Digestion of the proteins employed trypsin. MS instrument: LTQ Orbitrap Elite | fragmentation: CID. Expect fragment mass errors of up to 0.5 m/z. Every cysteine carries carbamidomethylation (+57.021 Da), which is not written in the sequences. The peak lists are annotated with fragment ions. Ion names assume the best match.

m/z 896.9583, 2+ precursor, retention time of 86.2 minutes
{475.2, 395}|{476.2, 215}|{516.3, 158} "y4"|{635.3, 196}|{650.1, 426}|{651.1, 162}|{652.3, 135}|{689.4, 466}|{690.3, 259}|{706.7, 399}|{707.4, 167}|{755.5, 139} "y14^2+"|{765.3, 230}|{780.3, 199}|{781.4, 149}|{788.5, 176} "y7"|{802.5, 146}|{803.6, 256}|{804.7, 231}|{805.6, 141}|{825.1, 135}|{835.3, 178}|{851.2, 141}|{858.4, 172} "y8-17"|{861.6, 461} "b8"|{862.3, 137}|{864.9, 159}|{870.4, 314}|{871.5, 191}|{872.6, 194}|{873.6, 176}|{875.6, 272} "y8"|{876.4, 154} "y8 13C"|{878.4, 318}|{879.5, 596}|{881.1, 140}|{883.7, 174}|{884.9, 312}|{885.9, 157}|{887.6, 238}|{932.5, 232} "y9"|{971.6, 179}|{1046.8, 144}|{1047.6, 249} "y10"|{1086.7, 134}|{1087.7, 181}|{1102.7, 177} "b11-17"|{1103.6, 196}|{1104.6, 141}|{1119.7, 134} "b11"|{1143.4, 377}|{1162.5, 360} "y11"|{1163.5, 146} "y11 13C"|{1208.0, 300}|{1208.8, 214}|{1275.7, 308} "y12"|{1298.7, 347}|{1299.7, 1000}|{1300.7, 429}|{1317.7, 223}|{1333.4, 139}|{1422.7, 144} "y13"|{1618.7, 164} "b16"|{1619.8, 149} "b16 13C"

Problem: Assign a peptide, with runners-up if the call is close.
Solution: IAVSFLDDGSNSADLIR (confidence 99%)

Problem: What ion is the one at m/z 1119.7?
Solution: The peak at m/z 1119.7 comes from b11, that is, the first 11 residues (IAVSFLDDGSN), charge 1+.

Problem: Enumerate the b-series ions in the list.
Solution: b8, b11 and b16.

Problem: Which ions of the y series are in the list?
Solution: y4, y7, y8, y9, y10, y11, y12, y13 and y14.